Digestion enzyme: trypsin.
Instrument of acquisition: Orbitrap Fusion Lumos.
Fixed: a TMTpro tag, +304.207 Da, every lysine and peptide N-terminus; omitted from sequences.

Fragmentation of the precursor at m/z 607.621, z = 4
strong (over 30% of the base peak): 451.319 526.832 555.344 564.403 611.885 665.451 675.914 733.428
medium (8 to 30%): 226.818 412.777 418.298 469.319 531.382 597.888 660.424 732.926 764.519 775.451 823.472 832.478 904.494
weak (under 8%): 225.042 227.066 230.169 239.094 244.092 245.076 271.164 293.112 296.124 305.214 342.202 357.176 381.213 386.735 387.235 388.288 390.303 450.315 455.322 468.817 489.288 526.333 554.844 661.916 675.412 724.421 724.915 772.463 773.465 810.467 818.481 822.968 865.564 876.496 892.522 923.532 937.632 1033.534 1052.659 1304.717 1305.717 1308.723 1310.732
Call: SKIN[Deamidated]GLQDPTVTLK
Confidence: 0.99
Could also be: none
Mods: deamidation on N4 | Formula: C90[13C]21H190N20[15N]6O32 | Theoretical neutral mass: 2426.4566 Da | Matched intensity: 70% | Species: Bdellovibrio bacteriovorus | Observed mass: 2426.455 Da | Order not fixed by the main ion series: S1-K2
Ion assignments:
y(1) +K: 451.319
y(2) +L: 564.403
y(3) +T: 665.451
y(4) +V: 764.519
y(5) +T: 865.564
b(2) 2+ +SK: 412.777
b(3) +I: 937.632
b(3) 2+: 469.319
b(4) +N[Deamidated]: 1052.659
b(4) 2+: 526.832
b(5) 2+ +G: 555.344
b(6) 2+ +L: 611.885
b(7) 2+ +Q: 675.914
b(8) 2+ +D: 733.428
b(10) 2+ +PT: 832.478
b(8)-H2O 2+: 724.421
b(8)-NH3 2+: 724.915
b(10)-H2O 2+: 823.472
b(12)-H2O 2+: 923.532
internal QD: 244.092
internal LQD: 357.176
whole tag: 305.214